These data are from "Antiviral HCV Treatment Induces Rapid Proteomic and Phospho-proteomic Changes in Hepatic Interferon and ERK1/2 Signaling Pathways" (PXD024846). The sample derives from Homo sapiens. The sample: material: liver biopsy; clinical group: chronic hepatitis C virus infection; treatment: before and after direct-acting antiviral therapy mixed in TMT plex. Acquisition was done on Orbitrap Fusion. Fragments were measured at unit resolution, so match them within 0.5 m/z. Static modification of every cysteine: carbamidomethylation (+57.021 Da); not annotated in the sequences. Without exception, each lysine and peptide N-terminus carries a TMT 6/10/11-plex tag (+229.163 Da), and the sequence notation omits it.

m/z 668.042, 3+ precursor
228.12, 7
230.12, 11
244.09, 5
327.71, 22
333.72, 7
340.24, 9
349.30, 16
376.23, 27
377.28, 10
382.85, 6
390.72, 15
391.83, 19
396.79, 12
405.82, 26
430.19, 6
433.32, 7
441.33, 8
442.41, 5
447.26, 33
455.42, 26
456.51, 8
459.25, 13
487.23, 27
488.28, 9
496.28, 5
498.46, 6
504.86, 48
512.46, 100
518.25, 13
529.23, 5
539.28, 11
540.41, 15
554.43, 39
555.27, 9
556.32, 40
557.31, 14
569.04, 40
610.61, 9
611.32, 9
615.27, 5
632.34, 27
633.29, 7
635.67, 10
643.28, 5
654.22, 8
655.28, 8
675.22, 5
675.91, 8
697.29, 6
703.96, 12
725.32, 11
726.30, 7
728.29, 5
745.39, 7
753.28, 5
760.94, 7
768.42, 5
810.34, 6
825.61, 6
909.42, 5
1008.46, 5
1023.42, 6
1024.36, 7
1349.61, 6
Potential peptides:
1) EHGGSIVNIIVPT(+79.97)K 99%
Monoisotopic mass: 2001.1066 Da | Matched intensity: 50% | Backbone bonds with an ion: 10 of 13 | Protein match: Peroxisomal trans-2-enoyl-CoA reductase (PECR, Q9BY49) | Position in protein: 149-162 | Organism: Homo sapiens | Precursor neutral mass: 2001.104 Da | Residues whose order the peaks leave open: E1-H2, G4-S5, P12-T13
Peaks accounted for: 376.23 [y1] | 654.22 [y3] | 327.71 [y3++] | 753.28 [y4] | 725.32 [y11++] | 496.28 [b2] | 697.29 [b5] | 349.30 [b5++] | 810.34 [b6] | 405.82 [b6++] | 909.42 [b7] | 455.42 [b7++] | 1023.42 [b8] | 512.46 [b8++] | 569.04 [b9++] | 675.22 [b11++] | 459.25 [y2-H3PO4] | 539.28 [y2-H2O] | 540.41 [y2-NH3] | 230.12 [y2-H3PO4++] | 556.32 [y3-H3PO4] | 768.42 [y5-H3PO4] | 441.33 [y6-H3PO4++] | 498.46 [y7-H3PO4++] | 635.67 [prec-H3PO4+++] | 377.28 [y1 M+1]